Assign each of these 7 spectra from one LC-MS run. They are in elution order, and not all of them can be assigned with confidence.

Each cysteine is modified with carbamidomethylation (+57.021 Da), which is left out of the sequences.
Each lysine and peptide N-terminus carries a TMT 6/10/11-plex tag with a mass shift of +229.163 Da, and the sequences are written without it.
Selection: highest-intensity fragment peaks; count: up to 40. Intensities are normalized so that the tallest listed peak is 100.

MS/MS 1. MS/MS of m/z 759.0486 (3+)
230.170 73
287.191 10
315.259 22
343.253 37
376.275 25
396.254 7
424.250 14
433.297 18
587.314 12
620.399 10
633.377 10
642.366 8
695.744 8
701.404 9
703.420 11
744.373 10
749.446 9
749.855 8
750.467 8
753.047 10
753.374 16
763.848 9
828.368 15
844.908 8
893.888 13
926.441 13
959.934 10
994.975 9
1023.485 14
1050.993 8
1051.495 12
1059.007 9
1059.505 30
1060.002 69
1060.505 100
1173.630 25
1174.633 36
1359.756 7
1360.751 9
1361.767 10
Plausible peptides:
- GHYLNATAGTCEEMIK with a sodium ion in place of a proton (+21.982 Da); the site is not settled (prob. 0.45)
- GHYLNATAGTCEEMLK and a sodium ion in place of a proton (+21.982 Da), position not fixed by the fragments (prob. 0.45)
Mass alone cannot separate the I and L versions.
Neutral mass: 2274.124 Da
Marked peaks, taking the likeliest candidate:
- tag ion, 230.170
- b1, 287.191
- y1, 376.275
- a2, 396.254
- b2, 424.250
- b3, 587.314
- y3, 620.399
- y4, 749.446
- p-H2O^3, 753.047
- p-NH3^3, 753.374
- b12^2, 763.848
- b13^2, 828.368
- y13^2, 844.908
- b14^2, 893.888
- y14^2, 926.441
- y15^2, 994.975
- y6, 1060.505

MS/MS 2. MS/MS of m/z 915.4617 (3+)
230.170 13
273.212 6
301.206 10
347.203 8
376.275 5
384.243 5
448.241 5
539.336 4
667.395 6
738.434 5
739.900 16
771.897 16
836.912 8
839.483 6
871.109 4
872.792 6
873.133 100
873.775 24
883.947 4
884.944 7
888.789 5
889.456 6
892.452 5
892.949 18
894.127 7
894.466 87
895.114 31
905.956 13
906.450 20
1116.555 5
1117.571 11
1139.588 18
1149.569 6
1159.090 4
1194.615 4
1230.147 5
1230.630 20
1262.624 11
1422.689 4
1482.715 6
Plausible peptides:
- AMPNIMMFRPADGNETAGAYK selected as M+1 (prob. 0.85)
- AMPN[+0.9840]IMMFRPADGNETAGAYK (prob. 0.05)
Either deamidation, or the instrument picked a heavier isotope.
Molecular formula: C114[13C]8H193N29[15N]2O34S3; Calculated mass: 2742.3697 Da; Bonds covered: 8 of 20; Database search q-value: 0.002; Neutral mass: 2743.363 Da (M+1 peak)
Marked peaks, taking the likeliest candidate:
- tag ion, 230.170
- a1, 273.212
- b1, 301.206
- y1, 376.275
- y2, 539.336
- y4, 667.395
- y5, 738.434
- y6, 839.483
- y9, 1139.588
- y12, 1422.689

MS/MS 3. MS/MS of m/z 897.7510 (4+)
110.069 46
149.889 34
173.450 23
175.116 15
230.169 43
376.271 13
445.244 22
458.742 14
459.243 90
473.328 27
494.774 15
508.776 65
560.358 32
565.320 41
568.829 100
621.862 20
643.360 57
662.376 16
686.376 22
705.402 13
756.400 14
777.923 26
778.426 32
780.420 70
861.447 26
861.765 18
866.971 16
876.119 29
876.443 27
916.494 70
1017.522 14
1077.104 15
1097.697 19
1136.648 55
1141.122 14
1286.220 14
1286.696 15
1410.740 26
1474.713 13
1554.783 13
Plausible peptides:
- ALNDHHVLLEGTLLKPNM[+15.9949]VTPGSDSPK selected as M+1 (prob. 0.95)
Molecular formula: C150[13C]12H267N38[15N]3O47S; Calculated mass: 3585.9797 Da; Bonds covered: 13 of 26; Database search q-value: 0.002; Neutral mass: 3586.975 Da (M+1 peak)
Marked peaks:
- Imm-H, 110.069
- tag ion, 230.169
- y1, 376.271
- y7^2, 458.742
- b6^2, 459.243
- y2, 473.328
- b7^2, 508.776
- y3, 560.358
- b8^2, 565.320
- b9^2, 621.862
- b4, 643.360
- b10^2, 686.376
- b12-H2O^2, 756.400
- b5, 780.420
- y7, 916.494
- y8, 1017.522
- y20^2, 1286.220
- y12-CH4SO, 1410.740
- y12, 1474.713

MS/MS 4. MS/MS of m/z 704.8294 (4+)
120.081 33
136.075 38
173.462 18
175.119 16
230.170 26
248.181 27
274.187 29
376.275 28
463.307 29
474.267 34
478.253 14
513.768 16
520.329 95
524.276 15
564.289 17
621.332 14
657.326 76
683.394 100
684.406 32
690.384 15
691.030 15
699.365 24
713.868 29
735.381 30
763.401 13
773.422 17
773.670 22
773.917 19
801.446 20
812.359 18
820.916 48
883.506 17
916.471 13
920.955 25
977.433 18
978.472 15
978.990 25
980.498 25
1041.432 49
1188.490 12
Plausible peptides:
- FM[+15.9949]CQGGDFTAGN[+0.9840]GTGGESIYGSK (prob. 0.80)
- FM[+15.9949]CQGGDFTAGNGTGGESIYGSK selected as M+1 (prob. 0.10)
Either deamidation, or the instrument picked a heavier isotope.
Neutral mass: 2815.288 Da
Marked peaks, taking the likeliest candidate:
- Imm-F, 120.081
- Imm-Y, 136.075
- tag ion, 230.170
- y1, 376.275
- y2, 463.307
- y3, 520.329
- b2, 524.276
- y4, 683.394
- b4, 812.359
- y6, 883.506
- b7-CH4SO, 977.433
- b7, 1041.432
- b8, 1188.490

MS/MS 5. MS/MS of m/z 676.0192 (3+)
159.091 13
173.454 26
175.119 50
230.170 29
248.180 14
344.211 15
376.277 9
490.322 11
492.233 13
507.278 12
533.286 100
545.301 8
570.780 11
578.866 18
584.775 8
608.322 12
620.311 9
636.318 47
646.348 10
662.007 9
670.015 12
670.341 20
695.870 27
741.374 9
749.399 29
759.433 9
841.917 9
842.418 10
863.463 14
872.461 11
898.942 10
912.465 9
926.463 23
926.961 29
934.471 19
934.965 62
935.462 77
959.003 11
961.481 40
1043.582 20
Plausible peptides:
- NYELPDGQVITIGAER with a sodium ion in place of a proton (+21.982 Da); the site is not settled (prob. 0.90)
Neutral mass: 2025.036 Da
Marked peaks:
- y1, 175.119
- tag ion, 230.170
- b1, 344.211
- b2, 507.278
- y5, 545.301
- a3, 608.322
- b3, 636.318
- y6, 646.348
- p-H2O^3, 670.015
- p-NH3^3, 670.341
- y13^2, 695.870
- b4, 749.399
- y7, 759.433
- y15^2, 841.917
- y15^2 iso1, 842.418
- y10, 1043.582

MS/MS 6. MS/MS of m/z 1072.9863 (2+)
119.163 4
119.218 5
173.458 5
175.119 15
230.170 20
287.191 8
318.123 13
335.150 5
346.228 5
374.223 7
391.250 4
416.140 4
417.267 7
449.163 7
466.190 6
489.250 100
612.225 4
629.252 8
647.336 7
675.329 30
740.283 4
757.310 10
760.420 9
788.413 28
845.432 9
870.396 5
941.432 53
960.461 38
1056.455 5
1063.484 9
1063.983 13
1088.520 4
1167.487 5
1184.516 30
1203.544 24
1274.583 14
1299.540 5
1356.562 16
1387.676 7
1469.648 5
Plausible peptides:
- GSDWLGDQDAIQYMCR selected as M+1 (prob. 0.99)
Molecular formula: C88[13C]4H139N24[15N]O30S2; Calculated mass: 2142.9666 Da; Bonds covered: 15 of 15; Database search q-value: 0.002; Neutral mass: 2143.958 Da (M+1 peak)
Marked peaks:
- y1, 175.119
- tag ion, 230.170
- b1, 287.191
- y2-NH3, 318.123
- y2, 335.150
- a2, 346.228
- b2, 374.223
- GDQD internal, 416.140
- y3-NH3, 449.163
- y3, 466.190
- b3, 489.250
- y4-NH3, 612.225
- y4, 629.252
- a4, 647.336
- b4, 675.329
- y5-NH3, 740.283
- y5, 757.310
- a5, 760.420
- b5, 788.413
- b6, 845.432
- y6, 870.396
- y7, 941.432
- b7, 960.461
- y8, 1056.455
- p-H2O^2, 1063.484
- p-NH3^2, 1063.983
- b8, 1088.520
- y9-NH3, 1167.487
- y9, 1184.516
- b9, 1203.544
- b10, 1274.583
- y10, 1299.540
- y11, 1356.562
- b11, 1387.676
- y12, 1469.648

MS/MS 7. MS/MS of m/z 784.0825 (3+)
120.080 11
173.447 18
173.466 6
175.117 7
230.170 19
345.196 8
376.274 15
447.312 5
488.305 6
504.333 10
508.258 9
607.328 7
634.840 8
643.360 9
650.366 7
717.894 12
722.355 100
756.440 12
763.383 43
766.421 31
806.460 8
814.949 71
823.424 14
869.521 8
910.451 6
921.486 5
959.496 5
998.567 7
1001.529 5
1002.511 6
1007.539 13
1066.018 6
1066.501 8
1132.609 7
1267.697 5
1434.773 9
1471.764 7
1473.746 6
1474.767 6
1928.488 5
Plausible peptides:
- DYVDPPPAPLLDMGELK with a sodium ion in place of a proton (+21.982 Da) (unlocalised) (prob. 0.90)
Protein: Aquaporin PIP2-7 (PIP2-7, P93004); Taxon: Arabidopsis thaliana; Neutral mass: 2349.226 Da
Marked peaks:
- tag ion, 230.170
- b1, 345.196
- y1, 376.274
- b2, 508.258
- b3, 607.328
- y11^2, 717.894
- b4, 722.355
- y12^2, 766.421
- y5, 806.460
- y13^2, 814.949
- y11, 1434.773

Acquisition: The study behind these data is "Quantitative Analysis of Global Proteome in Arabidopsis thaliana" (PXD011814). The biological source of the sample is Arabidopsis thaliana. Experimental condition: material: seedling. Enzyme used for proteolysis: trypsin. Acquisition details: instrument Q Exactive, fragmentation HCD.